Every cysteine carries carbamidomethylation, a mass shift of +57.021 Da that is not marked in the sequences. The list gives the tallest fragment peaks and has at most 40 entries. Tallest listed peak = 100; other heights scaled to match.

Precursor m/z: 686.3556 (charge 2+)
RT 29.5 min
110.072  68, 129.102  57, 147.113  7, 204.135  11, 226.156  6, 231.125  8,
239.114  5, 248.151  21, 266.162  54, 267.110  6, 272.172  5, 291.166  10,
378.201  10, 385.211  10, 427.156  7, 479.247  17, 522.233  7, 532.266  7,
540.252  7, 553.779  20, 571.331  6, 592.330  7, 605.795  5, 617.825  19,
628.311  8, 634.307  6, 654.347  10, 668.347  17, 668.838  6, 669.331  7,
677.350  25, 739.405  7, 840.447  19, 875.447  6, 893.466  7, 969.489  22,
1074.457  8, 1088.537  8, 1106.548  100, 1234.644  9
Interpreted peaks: y10 = 1106.55 | imm. H = 110.07 | y1-H2O = 129.10 | b2 = 266.16 | p-H2O^2 = 677.35 | y9 = 969.49 | b2-H2O = 248.15 | y10^2 = 553.78 | y11^2 = 617.83 | y8 = 840.45 | y5 = 479.25 | y2 = 204.14 | b3-H2O = 385.21 | y3 = 291.17 | y4 = 378.20 | y11 = 1234.64 | y10-H2O = 1088.54 | b4 = 532.27 | y6 = 592.33 | y7 = 739.41 | b7 = 893.47 | y1 = 147.11 | int. HE = 267.11 | b7-H2O = 875.45 | int. HE-CO = 239.11
Proposed peptides:
1. HKHETFITSSGK (very high)
Modifications: none | Precursor mass error: +1.7 ppm | Matched intensity: 83% | Bond coverage: 11 of 11 | Protein: Protein virilizer homolog (VIRMA, Q69YN4) | Taxon: Homo sapiens | Residues whose order the peaks leave open: none

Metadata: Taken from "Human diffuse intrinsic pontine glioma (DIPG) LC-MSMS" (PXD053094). Sample species: Homo sapiens. Experimental condition: material: anti-Flag immunoprecipitate from whole-cell lysate; extract: Flag affinity pull-down, SDS-PAGE gel bands. Protein digestion was performed with trypsin. Spectra from Q Exactive HF, fragmentation method HCD.